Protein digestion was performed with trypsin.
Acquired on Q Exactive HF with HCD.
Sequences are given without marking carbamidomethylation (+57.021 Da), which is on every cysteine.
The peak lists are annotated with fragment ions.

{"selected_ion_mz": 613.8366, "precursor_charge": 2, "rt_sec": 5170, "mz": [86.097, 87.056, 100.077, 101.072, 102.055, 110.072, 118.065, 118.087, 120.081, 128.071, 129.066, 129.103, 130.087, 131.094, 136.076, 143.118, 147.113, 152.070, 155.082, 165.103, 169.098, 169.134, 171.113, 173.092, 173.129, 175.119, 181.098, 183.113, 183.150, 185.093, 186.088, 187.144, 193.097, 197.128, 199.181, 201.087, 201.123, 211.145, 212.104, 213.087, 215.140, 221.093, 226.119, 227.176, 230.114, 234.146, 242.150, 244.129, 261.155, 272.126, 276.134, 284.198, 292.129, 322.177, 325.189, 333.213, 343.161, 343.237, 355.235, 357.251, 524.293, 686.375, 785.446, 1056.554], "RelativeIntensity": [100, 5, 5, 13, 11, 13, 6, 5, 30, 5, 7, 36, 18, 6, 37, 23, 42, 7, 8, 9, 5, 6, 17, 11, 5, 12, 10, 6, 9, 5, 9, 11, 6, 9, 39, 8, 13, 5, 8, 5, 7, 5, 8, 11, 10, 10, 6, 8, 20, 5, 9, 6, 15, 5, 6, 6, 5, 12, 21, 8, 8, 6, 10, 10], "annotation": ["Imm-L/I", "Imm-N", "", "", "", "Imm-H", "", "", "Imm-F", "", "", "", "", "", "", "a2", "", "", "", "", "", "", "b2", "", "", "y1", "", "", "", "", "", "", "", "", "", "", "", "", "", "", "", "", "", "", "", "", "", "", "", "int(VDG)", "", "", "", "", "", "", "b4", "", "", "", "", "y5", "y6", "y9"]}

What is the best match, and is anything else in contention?
AVDGVVNHFIR, probable

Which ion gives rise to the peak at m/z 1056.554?
m/z 1056.554 is labelled y9, which refers to the last 9 residues (DGVVNHFIR), charge 1+.